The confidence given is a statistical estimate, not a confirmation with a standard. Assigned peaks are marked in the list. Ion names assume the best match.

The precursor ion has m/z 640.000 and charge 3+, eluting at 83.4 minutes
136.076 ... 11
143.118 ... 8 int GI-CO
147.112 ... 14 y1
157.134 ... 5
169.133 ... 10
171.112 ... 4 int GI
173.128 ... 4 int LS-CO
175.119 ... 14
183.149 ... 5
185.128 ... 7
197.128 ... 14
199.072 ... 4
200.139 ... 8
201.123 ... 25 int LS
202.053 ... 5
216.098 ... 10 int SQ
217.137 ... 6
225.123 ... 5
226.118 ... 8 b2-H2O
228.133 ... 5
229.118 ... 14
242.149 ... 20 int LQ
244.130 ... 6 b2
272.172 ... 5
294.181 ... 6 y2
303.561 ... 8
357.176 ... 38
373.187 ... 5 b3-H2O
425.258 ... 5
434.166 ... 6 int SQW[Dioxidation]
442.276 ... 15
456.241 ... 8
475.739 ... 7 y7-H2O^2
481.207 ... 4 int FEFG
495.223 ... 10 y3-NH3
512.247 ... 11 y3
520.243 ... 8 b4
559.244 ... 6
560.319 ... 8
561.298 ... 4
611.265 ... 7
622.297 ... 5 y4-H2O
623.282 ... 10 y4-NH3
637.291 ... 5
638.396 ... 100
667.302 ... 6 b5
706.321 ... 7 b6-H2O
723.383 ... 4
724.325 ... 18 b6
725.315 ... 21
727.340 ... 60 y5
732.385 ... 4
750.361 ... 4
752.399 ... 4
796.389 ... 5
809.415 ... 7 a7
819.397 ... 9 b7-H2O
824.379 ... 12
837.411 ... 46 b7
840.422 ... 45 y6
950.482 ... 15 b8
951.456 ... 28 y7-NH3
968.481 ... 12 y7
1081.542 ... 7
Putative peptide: DKFEFGILQLSQW[Dioxidation]FK (high)
Molecular formula: C92H132N20O25 | Explained intensity: 52% | Bond coverage: 11 of 14 | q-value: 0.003 | Residues whose order the peaks leave open: D1-K2, F3-E4, S11-Q12

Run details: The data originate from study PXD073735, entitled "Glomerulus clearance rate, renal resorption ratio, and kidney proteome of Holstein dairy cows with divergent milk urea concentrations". The sample was taken from Bos taurus. The sample: strain: German Holstein; material: kidney cortex and medulla; medium: total mixed ration, 15% crude protein. Digestion was done with trypsin. Mass spectrometer used: Q Exactive HF.